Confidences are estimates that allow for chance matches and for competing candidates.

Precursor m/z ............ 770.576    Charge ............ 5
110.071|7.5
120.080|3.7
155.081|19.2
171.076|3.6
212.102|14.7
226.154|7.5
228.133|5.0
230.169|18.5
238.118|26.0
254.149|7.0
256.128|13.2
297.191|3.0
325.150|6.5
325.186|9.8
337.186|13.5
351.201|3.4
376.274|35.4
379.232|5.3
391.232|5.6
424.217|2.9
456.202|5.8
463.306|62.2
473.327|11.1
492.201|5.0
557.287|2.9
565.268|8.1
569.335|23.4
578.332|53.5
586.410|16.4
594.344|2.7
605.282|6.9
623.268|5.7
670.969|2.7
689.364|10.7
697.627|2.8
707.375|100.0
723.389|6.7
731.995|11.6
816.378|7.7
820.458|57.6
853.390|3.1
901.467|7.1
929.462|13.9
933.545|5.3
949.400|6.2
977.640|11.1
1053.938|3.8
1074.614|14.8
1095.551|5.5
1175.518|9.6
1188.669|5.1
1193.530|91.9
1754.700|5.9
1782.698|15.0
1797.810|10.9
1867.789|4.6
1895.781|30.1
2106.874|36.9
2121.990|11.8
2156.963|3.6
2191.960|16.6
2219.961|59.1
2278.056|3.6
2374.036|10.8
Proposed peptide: [TMT6plex]-RNS[Phospho]PM[Oxidation]AQT[Phospho]PPC[Carbamidomethyl]HLPNIPGVTSPGTLIEDSK[TMT6plex]
Posterior probability: 0.99
Modified residues: a TMT 6/10/11-plex tag on the N-terminus, phosphorylation on S3, oxidation on M5, phosphorylation on T8, carbamidomethylation on C11 and a TMT 6/10/11-plex tag on K30
Chemical formula: C153[13C]8H266N42[15N]2O56P2S2
Intensity explained: 79%
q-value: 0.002
Protein match: Eukaryotic translation initiation factor 4E-binding protein 2 (EIF4EBP2, Q13542)
Protein positions: 63-92
Measured neutral mass: 3847.844 Da
Stretches of unproven order: R1-M5, A6-H12, P14-N15, P17-G18, V19-S21, P22-T24
Fragment annotation:
376.27 y1
463.31 y2
578.33 y3
707.38 y4
820.46 y5
933.55 y6
1188.67 y9
456.20 b5++
1782.70 b12
1895.78 b13
2106.87 b15
1053.94 b15++
2219.96 b16
2374.04 b18
689.36 y4-H2O
569.34 b3-H3PO4
325.15 b3-H2O++
1193.53 b8-H3PO4
1797.81 b13-H3PO4
2121.99 b16-H3PO4
1754.70 a12
1867.79 a13
2191.96 a16
155.08 PG internal
212.10 PN internal
228.13 NI internal
238.12 PGT-H2O internal
254.15 PGV internal
256.13 PGT internal
325.19 LPN internal
492.20 PPC[Carbamidomethyl]H internal
605.28 PPC[Carbamidomethyl]HL internal
110.07 imm. H
230.17 intact tag

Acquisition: This one is from Homo sapiens. Experimental condition: strain: hiPSC-derived retinal pigment epithelium (from IMR-90 fibroblast iPSCs); material: cells. Proteins were proteolysed with trypsin. Mass spectrometer used: Q Exactive. Fragment peaks have been charge-reduced to 1+ wherever their charge could be determined.